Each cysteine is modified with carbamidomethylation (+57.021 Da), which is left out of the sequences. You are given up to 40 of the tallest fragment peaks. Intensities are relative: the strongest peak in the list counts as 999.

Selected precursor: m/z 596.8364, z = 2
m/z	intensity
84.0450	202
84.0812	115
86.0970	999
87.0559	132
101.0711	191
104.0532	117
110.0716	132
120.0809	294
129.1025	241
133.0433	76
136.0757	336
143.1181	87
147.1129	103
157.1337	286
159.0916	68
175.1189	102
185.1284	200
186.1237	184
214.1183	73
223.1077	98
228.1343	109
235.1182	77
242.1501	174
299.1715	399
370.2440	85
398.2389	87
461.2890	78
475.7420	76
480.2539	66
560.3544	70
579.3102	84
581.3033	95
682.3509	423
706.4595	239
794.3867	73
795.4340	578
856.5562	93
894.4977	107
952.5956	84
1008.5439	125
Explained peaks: 175.1189 (y1); 480.2539 (y4); 581.3033 (y5); 682.3509 (y6); 795.4340 (y7); 894.4977 (y8); 1008.5439 (y9); 185.1284 (b2); 299.1715 (b3); 398.2389 (b4); 157.1337 (a2); 370.2440 (a4); 186.1237 (int. NV-CO); 214.1183 (int. NV); 228.1343 (int. LN); 86.0970 (L/I immonium); 87.0559 (N immonium); 120.0809 (F immonium)
Matches:
1. ALNVLTTTFGR, 99%
Modifications: none | Molecular formula: C53H89N15O16 | Monoisotopic mass: 1191.6612 Da | Precursor mass error: -2.5 ppm | Cleavages seen: 7 of 10 | Source protein: Integrator complex assembly factor BRAT1 (BRAT1, Q6PJG6) | Protein's organism: Homo sapiens | Measured neutral mass: 1191.658 Da

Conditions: Organism(s): Homo sapiens. Sample details: run type: fraction series; strain: Hep3B; material: cells; health: hepatocellular carcinoma; method: Q Exactive, data-dependent LC-MS/MS; fraction: fraction 18. The fragmentation method was HCD.